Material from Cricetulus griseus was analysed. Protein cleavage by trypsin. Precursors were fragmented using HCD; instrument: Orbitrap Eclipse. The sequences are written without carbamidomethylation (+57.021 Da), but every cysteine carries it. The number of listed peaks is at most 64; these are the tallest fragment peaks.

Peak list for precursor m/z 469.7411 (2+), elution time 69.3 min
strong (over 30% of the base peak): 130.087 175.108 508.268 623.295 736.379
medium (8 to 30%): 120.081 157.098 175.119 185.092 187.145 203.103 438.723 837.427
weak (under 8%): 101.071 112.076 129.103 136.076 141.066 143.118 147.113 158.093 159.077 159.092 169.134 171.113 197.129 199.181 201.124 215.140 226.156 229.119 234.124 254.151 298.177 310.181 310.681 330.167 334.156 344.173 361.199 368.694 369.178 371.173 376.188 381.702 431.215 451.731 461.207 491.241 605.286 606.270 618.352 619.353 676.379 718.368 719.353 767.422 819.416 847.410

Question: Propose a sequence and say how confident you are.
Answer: TTLDFWR
Match confidence: confident
Other candidates: none

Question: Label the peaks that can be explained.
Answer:
m/z 120.08: imm F
m/z 158.09: y1-NH3
m/z 159.09: imm W
m/z 175.11: a2
m/z 175.12: y1
m/z 185.09: b2-H2O
m/z 187.15: int TL-CO
m/z 197.13: int TL-H2O
m/z 201.12: int LD-CO
m/z 203.10: b2
m/z 215.14: int TL
m/z 229.12: int LD
m/z 298.18: b3-H2O
m/z 330.17: int TLD
m/z 334.16: int FW
m/z 344.17: y2-NH3
m/z 361.20: y2
m/z 368.69: y5²⁺
m/z 376.19: int LDF
m/z 431.22: b4
m/z 491.24: y3-NH3
m/z 508.27: y3
m/z 605.29: y4-H2O
m/z 606.27: y4-NH3
m/z 623.30: y4
m/z 718.37: y5-H2O
m/z 719.35: y5-NH3
m/z 736.38: y5
m/z 819.42: y6-H2O
m/z 837.43: y6

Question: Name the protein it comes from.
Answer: Torsin (Tor1b, A0A8C2N1C1), residues 221 to 227; number of other genes with the same peptide: 1.

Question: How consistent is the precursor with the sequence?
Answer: Calculation gives m/z 469.7402, hence an error of +2.0 ppm.

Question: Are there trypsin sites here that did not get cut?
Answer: No missed sites.